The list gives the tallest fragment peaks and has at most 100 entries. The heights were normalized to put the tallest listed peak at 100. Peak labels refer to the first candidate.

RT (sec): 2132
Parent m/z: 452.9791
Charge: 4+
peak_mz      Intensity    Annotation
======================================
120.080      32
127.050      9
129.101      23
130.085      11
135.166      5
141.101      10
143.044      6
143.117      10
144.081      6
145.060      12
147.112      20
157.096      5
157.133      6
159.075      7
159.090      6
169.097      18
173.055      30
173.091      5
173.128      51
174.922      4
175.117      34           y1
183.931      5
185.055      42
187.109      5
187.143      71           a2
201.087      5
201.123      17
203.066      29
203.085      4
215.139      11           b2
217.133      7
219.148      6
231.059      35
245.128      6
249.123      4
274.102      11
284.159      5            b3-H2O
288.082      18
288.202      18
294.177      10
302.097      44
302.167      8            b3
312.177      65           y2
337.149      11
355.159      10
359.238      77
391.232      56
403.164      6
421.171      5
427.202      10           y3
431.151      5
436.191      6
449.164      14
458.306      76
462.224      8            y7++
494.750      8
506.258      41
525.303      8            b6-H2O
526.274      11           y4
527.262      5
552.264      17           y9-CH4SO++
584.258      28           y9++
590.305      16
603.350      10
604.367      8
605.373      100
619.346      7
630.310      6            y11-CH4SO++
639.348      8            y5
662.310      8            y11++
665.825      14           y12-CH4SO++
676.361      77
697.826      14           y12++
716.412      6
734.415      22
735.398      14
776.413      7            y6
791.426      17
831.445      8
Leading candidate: TLSLAGVDEM[Oxidation]HLVDHR, 99%
Theoretical neutral mass: 1807.8887 Da | Explained intensity: 22% | Backbone bonds with an ion: 12 of 15 | Source protein: SUMO-activating enzyme subunit aos-1 (aos-1, Q17820) | Location: 46-61 | Neutral mass: 1807.887 Da

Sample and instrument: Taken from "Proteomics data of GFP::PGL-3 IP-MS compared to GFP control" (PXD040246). Organism(s): Caenorhabditis elegans. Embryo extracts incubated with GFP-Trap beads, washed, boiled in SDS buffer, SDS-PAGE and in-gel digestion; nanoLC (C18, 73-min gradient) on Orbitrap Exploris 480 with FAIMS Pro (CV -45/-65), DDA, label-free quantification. Proteolysis: trypsin. Spectra were acquired by HCD fragmentation; the instrument was Orbitrap Exploris 480.